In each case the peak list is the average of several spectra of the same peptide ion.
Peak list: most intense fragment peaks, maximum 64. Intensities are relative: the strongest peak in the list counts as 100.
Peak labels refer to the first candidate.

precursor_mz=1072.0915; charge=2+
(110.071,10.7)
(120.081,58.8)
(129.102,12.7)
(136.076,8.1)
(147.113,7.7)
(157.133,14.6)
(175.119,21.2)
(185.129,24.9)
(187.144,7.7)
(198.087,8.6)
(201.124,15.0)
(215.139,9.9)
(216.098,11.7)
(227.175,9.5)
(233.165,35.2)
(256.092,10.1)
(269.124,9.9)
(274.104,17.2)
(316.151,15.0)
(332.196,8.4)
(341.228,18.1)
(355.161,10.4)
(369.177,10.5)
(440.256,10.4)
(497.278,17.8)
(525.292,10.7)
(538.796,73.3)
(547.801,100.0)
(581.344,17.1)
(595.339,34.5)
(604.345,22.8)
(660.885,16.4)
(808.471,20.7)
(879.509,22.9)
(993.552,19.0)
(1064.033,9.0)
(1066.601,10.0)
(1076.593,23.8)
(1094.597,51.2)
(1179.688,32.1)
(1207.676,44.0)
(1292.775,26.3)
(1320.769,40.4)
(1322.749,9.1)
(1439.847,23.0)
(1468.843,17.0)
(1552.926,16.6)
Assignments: 185.13 b2 | 341.23 b3 | 808.47 b7 | 879.51 b8 | 993.55 b9 | 1094.60 b10 | 547.80 b10(2+) | 1207.68 b11 | 604.35 b11(2+) | 1320.77 b12 | 660.89 b12(2+) | 1076.59 b10-18 | 538.80 b10-18(2+) | 595.34 b11-18(2+) | 157.13 a2 | 1066.60 a10 | 1179.69 a11 | 1292.78 a12 | 187.14 TI-28 internal | 198.09 NT-18 internal | 215.14 TI internal | 216.10 NT internal | 227.18 IL internal | 256.09 ASD-18 internal | 274.10 ASD internal | 316.15 SDL internal | 332.20 FLA internal | 355.16 PQE internal | 120.08 F immonium
Best hit: IARPQEIANTILFLASDLAS (strong)
Calculated monoisotopic mass: 2142.1685 Da; Bonds covered: 8 of 19; Protein match: 2,3-dihydro-2,3-dihydroxybenzoate dehydrogenase (entA, P15047); Residues the ladder does not order: I1-A2, P4-I7, F13-S20

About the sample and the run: Source organism: Escherichia coli. The experiment used HCD for fragmentation.